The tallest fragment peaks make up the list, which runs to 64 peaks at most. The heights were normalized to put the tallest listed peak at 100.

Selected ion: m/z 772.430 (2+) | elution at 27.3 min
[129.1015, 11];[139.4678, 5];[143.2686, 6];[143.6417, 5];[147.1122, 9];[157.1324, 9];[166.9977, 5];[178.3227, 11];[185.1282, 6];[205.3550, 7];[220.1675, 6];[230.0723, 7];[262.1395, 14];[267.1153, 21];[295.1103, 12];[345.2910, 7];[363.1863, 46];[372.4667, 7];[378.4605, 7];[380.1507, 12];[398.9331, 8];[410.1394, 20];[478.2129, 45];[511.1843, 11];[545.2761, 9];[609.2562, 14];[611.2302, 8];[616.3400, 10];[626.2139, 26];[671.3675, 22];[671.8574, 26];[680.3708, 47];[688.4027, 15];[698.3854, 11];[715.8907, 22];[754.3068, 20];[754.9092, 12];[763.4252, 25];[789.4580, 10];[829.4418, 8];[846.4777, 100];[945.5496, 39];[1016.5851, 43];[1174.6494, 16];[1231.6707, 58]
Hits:
* LAQGGTAVGTGLNTRK [0.99]
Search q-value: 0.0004
Residues whose order the peaks leave open: G5-T6, G11-R15
Ion assignments: 147.11 [y1], 688.40 [y6], 789.46 [y7], 846.48 [y8], 945.55 [y9], 1016.59 [y10], 1174.65 [y12], 1231.67 [y13], 616.34 [y13^2], 680.37 [y14^2], 715.89 [y15^2], 185.13 [b2], 698.39 [b8], 129.10 [y1-H2O], 829.44 [y8-NH3], 671.37 [y14-H2O^2], 671.86 [y14-NH3^2], 157.13 [a2], 763.43 [precursor-H2O^2]

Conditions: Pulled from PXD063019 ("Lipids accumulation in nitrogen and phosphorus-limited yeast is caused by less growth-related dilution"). The study's record names Yarrowia lipolytica and Rhodotorula toruloides. Conditions of this sample: strain: IFO0880; material: cells; method: label-free data-dependent acquisition, Orbitrap Fusion Lumos. Proteolysis: trypsin. MS2 fragmentation method: HCD.